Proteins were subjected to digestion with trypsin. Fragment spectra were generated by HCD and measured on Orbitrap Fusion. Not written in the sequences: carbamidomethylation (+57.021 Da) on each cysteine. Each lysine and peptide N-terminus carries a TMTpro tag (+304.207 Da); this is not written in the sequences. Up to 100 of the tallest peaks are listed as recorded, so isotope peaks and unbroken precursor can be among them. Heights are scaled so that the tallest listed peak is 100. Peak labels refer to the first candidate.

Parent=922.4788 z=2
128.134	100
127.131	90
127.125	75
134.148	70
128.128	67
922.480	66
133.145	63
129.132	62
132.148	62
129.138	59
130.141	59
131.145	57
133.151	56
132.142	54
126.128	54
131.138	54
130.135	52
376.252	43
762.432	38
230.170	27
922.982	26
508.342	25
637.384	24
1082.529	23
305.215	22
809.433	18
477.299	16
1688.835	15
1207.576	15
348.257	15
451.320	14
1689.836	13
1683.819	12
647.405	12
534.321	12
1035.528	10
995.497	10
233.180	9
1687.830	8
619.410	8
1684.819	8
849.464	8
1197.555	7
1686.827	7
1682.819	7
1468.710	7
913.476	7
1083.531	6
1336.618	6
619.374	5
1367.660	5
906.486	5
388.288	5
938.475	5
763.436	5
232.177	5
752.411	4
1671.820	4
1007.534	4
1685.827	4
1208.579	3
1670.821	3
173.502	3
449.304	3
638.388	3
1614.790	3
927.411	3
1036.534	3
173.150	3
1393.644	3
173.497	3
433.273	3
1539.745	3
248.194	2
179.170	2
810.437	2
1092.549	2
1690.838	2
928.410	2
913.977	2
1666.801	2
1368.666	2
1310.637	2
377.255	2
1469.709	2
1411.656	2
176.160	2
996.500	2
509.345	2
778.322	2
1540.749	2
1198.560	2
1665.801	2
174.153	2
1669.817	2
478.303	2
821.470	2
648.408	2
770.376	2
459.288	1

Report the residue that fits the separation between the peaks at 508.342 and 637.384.
Gap of 129.042 observed, consistent with residue mass 129.043 for glutamate (E).

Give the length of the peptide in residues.
Residue count: 13.

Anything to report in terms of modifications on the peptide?
No modification to report.

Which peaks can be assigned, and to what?
| m/z | ion |
|---|---|
| 451.32 | y1 |
| 508.34 | y2 |
| 637.38 | y3 |
| 752.41 | y4 |
| 809.43 | y5 |
| 938.48 | y6 |
| 995.50 | y7 |
| 1082.53 | y8 |
| 1197.56 | y9 |
| 1310.64 | y10 |
| 1367.66 | y11 |
| 1468.71 | y12 |
| 376.25 | b1 |
| 477.30 | b2 |
| 534.32 | b3 |
| 647.41 | b4 |
| 762.43 | b5 |
| 849.46 | b6 |
| 906.49 | b7 |
| 1035.53 | b8 |
| 1092.55 | b9 |
| 1207.58 | b10 |
| 1336.62 | b11 |
| 1393.64 | b12 |
| 619.37 | y3-H2O |
| 459.29 | b2-H2O |
| 348.26 | a1 |
| 449.30 | a2 |
| 619.41 | a4 |
| 821.47 | a6 |
| 1007.53 | a8 |
| 913.48 | prec-H2O(2+) |
| 922.48 | prec(2+) |
| 305.22 | whole tag |
| 126.13 | tag reporter |
| 127.13 | tag reporter |
| 127.13 | tag reporter |
| 128.13 | tag reporter |
| 128.13 | tag reporter |
| 129.13 | tag reporter |
| 129.14 | tag reporter |
| 130.14 | tag reporter |
| 130.14 | tag reporter |
| 131.14 | tag reporter |
| 131.15 | tag reporter |
| 132.14 | tag reporter |
| 132.15 | tag reporter |
| 133.15 | tag reporter |
| 133.15 | tag reporter |
| 134.15 | tag reporter |
| 377.26 | b1 13C |
| 478.30 | b2 13C |
| 509.35 | y2 13C |
| 638.39 | y3 13C |
| 648.41 | b4 13C |
| 763.44 | b5 13C |
| 810.44 | y5 13C |
| 913.98 | prec-H2O(2+) 13C |
| 922.98 | prec(2+) 13C |
| 996.50 | y7 13C |
| 1036.53 | b8 13C |
| 1083.53 | y8 13C |
| 1198.56 | y9 13C |
| 1208.58 | b10 13C |
| 1368.67 | y11 13C |
| 1469.71 | y12 13C |

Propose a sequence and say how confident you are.
ATGLDSGEGDEGK
P(correct): 0.99

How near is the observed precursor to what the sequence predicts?
The calculated m/z equals 922.4801; accordingly, the error equals -1.4 ppm.